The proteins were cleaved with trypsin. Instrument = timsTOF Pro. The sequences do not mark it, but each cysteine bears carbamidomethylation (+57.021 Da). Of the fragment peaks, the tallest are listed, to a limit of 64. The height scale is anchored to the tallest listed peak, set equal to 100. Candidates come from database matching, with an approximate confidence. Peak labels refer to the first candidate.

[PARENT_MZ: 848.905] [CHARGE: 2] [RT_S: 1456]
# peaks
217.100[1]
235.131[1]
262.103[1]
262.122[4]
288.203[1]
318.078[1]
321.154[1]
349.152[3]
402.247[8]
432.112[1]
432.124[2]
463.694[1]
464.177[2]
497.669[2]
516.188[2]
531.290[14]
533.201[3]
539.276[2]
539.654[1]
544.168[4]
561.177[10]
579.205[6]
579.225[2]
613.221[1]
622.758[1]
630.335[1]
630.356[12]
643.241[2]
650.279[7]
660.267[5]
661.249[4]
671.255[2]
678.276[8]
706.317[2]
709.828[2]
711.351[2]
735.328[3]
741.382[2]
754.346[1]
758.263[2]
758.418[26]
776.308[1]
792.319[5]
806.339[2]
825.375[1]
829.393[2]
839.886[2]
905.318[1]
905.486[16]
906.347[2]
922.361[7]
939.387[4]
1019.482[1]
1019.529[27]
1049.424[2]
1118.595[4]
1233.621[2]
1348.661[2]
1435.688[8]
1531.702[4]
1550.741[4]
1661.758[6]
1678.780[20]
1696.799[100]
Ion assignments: none
Best hit: unassigned
Precursor neutral mass: 1695.795 Da